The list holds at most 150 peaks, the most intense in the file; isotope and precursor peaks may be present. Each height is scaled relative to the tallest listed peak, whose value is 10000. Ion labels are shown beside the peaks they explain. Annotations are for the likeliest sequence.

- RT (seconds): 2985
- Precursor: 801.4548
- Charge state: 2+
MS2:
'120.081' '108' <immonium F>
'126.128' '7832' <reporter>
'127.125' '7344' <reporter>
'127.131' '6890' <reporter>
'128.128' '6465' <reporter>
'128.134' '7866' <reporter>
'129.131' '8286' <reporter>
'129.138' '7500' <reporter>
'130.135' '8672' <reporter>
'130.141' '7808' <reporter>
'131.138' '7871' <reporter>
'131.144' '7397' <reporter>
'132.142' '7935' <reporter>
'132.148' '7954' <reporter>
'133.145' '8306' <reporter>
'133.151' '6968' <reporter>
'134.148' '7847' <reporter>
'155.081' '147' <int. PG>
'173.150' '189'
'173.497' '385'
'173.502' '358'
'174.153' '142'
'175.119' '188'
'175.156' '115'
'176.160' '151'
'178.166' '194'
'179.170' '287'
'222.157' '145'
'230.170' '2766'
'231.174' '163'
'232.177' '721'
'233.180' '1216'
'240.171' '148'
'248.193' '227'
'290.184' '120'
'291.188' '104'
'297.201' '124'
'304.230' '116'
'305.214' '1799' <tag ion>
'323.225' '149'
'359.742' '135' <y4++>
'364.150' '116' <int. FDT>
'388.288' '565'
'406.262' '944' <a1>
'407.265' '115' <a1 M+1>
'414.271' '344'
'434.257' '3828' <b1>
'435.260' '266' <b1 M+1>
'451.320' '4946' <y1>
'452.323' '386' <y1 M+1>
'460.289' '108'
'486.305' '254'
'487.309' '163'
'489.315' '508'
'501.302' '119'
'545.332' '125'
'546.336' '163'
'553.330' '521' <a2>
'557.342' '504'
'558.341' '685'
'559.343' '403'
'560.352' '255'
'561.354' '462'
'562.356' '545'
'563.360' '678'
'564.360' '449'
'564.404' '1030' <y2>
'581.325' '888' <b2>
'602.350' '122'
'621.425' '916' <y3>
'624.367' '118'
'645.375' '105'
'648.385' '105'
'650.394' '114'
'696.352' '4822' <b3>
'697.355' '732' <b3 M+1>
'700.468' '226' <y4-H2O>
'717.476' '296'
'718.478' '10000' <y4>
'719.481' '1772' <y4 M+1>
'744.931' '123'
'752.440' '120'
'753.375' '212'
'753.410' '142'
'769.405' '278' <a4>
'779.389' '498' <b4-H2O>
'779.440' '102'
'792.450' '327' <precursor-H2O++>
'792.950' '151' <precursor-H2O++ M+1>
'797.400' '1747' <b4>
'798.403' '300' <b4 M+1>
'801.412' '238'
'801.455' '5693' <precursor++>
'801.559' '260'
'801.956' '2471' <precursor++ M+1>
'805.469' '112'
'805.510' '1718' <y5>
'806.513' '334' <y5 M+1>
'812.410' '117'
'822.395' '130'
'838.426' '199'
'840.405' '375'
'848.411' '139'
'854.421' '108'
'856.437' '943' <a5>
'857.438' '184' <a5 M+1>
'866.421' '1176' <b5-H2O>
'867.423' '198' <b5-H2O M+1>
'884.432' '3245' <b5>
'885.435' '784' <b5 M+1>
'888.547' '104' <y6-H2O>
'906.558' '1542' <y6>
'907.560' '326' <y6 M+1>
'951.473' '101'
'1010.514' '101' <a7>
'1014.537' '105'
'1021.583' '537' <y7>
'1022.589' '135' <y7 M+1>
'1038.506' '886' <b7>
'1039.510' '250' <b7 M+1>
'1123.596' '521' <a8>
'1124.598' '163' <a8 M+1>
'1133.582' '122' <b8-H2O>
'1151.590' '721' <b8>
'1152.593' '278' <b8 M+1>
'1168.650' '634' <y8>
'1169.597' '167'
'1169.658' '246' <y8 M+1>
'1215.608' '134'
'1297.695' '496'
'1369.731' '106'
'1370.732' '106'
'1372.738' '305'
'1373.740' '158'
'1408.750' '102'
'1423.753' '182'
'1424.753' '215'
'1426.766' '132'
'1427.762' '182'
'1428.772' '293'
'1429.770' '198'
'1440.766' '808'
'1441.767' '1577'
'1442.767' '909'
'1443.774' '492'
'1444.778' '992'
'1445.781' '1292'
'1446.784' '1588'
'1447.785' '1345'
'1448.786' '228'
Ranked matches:
1. (+304.21)-EFDTSPGLK(+304.21) [near certain]
Mods: a TMTpro tag on the N-terminus and a TMTpro tag on K9
Calculated monoisotopic mass: 1600.8958 Da
Precursor mass error: -0.4 ppm
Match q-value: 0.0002
Precursor neutral mass: 1600.895 Da
Residues the ladder does not order: none

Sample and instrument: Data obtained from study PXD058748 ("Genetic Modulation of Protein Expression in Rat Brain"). Origin (species): Rattus norvegicus. Sample details: material: whole brain. Enzymatic digestion was performed using trypsin. Data were collected with HCD fragmentation on Orbitrap Fusion.